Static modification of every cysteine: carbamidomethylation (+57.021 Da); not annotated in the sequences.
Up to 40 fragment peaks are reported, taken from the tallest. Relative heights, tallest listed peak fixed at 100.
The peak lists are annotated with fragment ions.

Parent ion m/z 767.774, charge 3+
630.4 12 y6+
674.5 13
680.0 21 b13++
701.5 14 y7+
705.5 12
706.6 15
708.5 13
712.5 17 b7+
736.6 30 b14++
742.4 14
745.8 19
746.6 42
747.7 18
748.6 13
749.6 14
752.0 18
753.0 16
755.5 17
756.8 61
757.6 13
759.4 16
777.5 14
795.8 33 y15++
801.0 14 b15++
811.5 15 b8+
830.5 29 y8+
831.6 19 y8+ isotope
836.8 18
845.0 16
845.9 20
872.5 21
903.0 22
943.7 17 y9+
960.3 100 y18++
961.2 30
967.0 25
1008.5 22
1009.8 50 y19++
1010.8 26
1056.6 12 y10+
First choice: LGLVDDVVPHSILLEAAVELAK, probability 99%
Chemical formula: C105H177N25O32 | Monoisotopic mass: 2300.2991 Da | Cleavages seen: 9 of 21

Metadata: Recombinant proteins (Plk-containing H1.2, Aha-ubiquitin or their click conjugates) analysed intact on an Agilent 1200 HPLC coupled to a Bruker micrOTOF II; spectra recalibrated and deconvoluted in Compass DataAnalysis. Experimental condition: method: intact protein mass, micrOTOF II ESI-TOF. Digestion protease: trypsin. The experiment used CID for fragmentation. Fragment tolerance: 0.5 m/z.